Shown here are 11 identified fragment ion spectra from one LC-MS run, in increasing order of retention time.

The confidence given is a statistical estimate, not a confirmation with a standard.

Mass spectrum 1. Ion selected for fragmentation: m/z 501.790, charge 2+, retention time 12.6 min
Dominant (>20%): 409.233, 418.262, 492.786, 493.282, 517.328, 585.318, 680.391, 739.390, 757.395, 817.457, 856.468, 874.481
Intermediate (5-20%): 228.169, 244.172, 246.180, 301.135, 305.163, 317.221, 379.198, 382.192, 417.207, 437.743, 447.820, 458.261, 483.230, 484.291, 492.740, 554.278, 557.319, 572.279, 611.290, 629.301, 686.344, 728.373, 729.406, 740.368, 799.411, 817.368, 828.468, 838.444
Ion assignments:
246.180 y2 +VK
317.221 y3 +A
418.262 y4 +T
517.328 y5 +V
680.391 y6 +Y
817.457 y7 +H
409.233 y7^2
874.481 y8 +G
437.743 y8^2
585.318 b5
757.395 b7 +TA
379.198 b7^2
856.468 b8 +V
228.169 y2-H2O
739.390 b7-H2O
740.368 b7-NH3
838.444 b8-H2O
557.319 a5
729.406 a7
828.468 a8
492.786 prec-H2O^2
493.282 prec-NH3^2
Peptide call: KGHYVTAVK, probability 99%
Source protein: Pro-cathepsin H (ctsh, A0A060YPS5)
Measured neutral mass: 1001.565 Da

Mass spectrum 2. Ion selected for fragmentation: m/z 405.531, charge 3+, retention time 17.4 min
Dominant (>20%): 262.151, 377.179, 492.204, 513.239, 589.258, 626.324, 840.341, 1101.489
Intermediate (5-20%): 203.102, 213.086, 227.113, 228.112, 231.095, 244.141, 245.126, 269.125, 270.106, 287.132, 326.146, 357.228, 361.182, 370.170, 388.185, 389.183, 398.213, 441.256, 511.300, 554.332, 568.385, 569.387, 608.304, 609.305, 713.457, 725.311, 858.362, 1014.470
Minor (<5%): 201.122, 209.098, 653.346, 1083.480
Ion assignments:
262.151 y2 +SR
377.179 y3 +D
492.204 y4 +D
589.258 y5 +P
858.362 y8 +PGD
1014.470 y9 +R
1101.489 y10 +S
201.122 b2 +IS
357.228 b3 +R
511.300 b5 +PG
626.324 b6 +D
244.141 y2-H2O
245.126 y2-NH3
840.341 y8-H2O
1083.480 y10-H2O
609.305 b6-NH3
213.086 DP internal
270.106 PGD internal
398.213 SRPG internal
Peptide call: ISRPGDPDDSR, probability 99%
Measured neutral mass: 1213.571 Da

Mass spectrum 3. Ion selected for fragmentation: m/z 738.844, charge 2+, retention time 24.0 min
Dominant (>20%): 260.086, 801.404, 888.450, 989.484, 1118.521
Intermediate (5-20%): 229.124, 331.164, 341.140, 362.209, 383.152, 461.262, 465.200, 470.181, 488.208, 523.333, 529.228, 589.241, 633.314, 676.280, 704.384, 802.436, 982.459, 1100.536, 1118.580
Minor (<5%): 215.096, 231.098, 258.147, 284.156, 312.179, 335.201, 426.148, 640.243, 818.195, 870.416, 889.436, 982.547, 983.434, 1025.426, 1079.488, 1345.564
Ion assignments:
362.209 y3 +SQK
461.262 y4 +V
633.314 y6 +GD
801.404 y8 +PA
888.450 y9 +S
989.484 y10 +T
1118.521 y11 +E
260.086 b3 +SGD
589.241 b6 +VET
676.280 b7 +S
258.147 y2-NH3
870.416 y9-H2O
1100.536 y11-H2O
341.140 b4-H2O
470.181 b5-H2O
231.098 ET internal
Peptide call: SGDVETSPAGDVSQK, probability 99%
Measured neutral mass: 1475.673 Da

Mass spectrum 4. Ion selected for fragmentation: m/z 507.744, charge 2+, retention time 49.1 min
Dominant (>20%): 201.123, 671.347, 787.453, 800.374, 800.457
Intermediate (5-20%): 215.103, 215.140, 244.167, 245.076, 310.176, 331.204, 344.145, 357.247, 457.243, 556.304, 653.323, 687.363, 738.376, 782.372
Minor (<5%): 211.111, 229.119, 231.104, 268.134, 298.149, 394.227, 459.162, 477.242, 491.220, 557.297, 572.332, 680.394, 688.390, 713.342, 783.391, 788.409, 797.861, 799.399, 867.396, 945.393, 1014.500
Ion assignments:
310.176 y2 +YK
457.243 y3 +F
556.304 y4 +V
671.347 y5 +D
800.374 y6 +E
215.103 b2 +DV
344.145 b3 +E
653.323 y5-H2O
782.372 y6-H2O
201.123 VE-CO internal
229.119 VE internal
245.076 ED internal
Peptide call: DVEDVFYK, probability 99%
Measured neutral mass: 1013.473 Da

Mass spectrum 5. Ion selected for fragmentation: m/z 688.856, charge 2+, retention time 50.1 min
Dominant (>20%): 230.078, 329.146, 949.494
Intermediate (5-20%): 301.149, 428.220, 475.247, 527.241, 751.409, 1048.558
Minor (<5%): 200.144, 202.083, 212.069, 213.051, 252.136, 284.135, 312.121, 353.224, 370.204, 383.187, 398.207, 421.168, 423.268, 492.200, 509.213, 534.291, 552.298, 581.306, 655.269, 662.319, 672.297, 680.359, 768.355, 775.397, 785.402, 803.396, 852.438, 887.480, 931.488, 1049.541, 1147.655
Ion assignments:
423.268 y3 +YLK
552.298 y4 +E
680.359 y5 +Q
751.409 y6 +A
852.438 y7 +T
949.494 y8 +P
475.247 y8^2
1048.558 y9 +V
1147.655 y10 +V
230.078 b2 +DN
329.146 b3 +V
428.220 b4 +V
534.291 y4-H2O
931.488 y8-H2O
212.069 b2-H2O
213.051 b2-NH3
312.121 b3-NH3
202.083 a2
301.149 a3
421.168 QEY internal
Peptide call: DNVVPTAQEYLK, probability 99%
Measured neutral mass: 1375.697 Da

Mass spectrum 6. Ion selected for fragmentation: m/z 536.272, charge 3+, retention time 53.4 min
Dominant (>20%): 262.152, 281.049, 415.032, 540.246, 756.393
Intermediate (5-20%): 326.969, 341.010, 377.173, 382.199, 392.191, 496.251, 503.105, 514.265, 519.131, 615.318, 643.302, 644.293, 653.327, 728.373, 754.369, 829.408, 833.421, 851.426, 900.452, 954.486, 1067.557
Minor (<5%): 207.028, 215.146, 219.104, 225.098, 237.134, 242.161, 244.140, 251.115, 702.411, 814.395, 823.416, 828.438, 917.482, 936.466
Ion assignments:
262.152 y2 +SR
377.173 y3 +D
540.246 y4 +Y
653.327 y5 +L
754.369 y6 +T
851.426 y7 +P
514.265 b4
643.302 b5 +E
756.393 b6 +L
954.486 b8 +PT
1067.557 b9 +L
244.140 y2-H2O
833.421 y7-H2O
496.251 b4-H2O
936.466 b8-H2O
Peptide call: ELRDELPTLYDSR, probability 99%
Measured neutral mass: 1605.794 Da

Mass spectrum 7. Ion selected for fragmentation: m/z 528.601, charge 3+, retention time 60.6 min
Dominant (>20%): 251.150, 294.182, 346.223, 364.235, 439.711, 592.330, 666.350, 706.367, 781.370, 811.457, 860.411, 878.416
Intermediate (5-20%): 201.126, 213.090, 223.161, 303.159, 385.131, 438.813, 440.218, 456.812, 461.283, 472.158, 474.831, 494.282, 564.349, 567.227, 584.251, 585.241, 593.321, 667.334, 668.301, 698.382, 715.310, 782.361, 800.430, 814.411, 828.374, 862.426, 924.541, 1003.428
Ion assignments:
294.182 y2 +FK
666.350 y6
781.370 y7 +D
878.416 y8 +P
439.711 y8^2
667.334 y12^2
251.150 b2 +HL
364.235 b3 +L
461.283 b4 +P
592.330 b5 +M
706.367 b6 +N
860.411 y8-H2O
346.223 b3-H2O
Peptide call: HLLPMNPDGDSLFK, probability 99%
Measured neutral mass: 1582.781 Da

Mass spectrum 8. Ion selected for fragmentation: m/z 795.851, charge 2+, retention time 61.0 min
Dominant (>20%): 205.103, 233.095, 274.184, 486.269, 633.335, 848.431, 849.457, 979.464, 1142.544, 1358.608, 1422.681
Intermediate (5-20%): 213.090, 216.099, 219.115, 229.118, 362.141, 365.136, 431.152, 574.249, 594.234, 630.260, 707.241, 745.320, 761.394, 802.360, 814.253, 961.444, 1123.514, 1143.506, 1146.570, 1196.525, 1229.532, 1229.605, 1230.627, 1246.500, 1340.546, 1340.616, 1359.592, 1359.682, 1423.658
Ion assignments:
274.184 y2 +VR
486.269 y4 +PD
633.335 y5 +F
761.394 y6 +Q
848.431 y7 +S
979.464 y8 +M
1142.544 y9 +Y
1358.608 y11 +ES
745.320 y12^2 +M
233.095 b2 +TM
362.141 b3 +E
961.444 y8-H2O
1340.616 y11-H2O
431.152 b4-H2O
594.234 b5-H2O
205.103 a2
216.099 SQ internal
Peptide call: TMESYMSQFPDVR, probability 99%
Measured neutral mass: 1589.687 Da

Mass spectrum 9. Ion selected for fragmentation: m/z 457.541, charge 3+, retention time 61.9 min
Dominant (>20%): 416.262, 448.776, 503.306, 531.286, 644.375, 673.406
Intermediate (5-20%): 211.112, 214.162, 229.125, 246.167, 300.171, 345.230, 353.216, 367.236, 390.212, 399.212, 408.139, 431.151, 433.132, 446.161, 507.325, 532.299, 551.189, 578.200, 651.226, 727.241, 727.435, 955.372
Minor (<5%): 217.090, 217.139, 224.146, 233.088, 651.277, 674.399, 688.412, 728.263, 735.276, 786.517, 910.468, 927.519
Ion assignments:
345.230 y3 +VAR
416.262 y4 +A
531.286 y5 +D
644.375 y6 +L
408.139 b3 +YDE
727.241 b6 +MGM
955.372 b8 +LD
578.200 b5-H2O
Peptide call: YDEMGMLDAVAR, probability 90%
Source protein: Pro-cathepsin H (ctsh, A0A060YPS5)
Measured neutral mass: 1369.601 Da

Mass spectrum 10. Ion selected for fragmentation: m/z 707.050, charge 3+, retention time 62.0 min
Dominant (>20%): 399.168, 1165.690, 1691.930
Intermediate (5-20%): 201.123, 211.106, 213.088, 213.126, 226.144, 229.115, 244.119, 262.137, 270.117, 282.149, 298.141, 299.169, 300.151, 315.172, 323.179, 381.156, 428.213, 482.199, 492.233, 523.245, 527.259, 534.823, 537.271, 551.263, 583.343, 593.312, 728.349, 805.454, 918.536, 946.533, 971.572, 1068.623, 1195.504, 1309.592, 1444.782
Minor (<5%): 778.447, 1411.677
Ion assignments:
971.572 y9
1068.623 y10 +P
534.823 y10^2
1165.690 y11 +P
583.343 y11^2
1691.930 y15
229.115 b2 +EV
300.151 b3 +A
428.213 b4 +Q
211.106 b2-H2O
282.149 b3-H2O
201.123 a2
213.088 PD internal
298.141 PEA internal
299.169 VAQ internal
399.168 PDW internal
527.259 PDWK internal
Peptide call: EVAQPDWKPPPEATLVLTK, probability 90%
Measured neutral mass: 2118.128 Da

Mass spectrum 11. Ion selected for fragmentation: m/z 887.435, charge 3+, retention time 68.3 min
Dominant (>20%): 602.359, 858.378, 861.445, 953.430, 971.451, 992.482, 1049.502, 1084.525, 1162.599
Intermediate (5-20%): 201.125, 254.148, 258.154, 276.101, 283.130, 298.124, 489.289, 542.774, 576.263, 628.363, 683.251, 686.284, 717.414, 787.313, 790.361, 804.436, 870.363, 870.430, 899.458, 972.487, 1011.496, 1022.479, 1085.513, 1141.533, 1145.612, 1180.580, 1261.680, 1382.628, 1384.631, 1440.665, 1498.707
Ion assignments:
602.359 y6
804.436 y8 +SD
861.445 y9 +G
992.482 y10 +M
1049.502 y11 +G
1162.599 y12 +L
1261.680 y13 +V
787.313 b10
971.451 b12 +AL
1084.525 b13 +I
1141.533 b14 +G
1498.707 b19
953.430 b12-H2O
1180.580 b15-H2O
201.125 SI internal
276.101 MGS internal
Peptide call: TPGGSSGGEGALIGGGGSVLGMGSDIGGSIR, probability 90%
Measured neutral mass: 2659.283 Da

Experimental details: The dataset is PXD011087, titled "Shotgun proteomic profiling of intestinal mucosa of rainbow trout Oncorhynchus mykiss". The sample was taken from Oncorhynchus mykiss. Recorded for this sample: material: posterior intestinal mucosa; treatment: Yersinia ruckeri biotype 2 (A7959-11) bath exposure; time: 3 days post exposure; extract: FASP tryptic digest. Proteolytic enzyme: trypsin. Instrument for these spectra: TripleTOF 5600.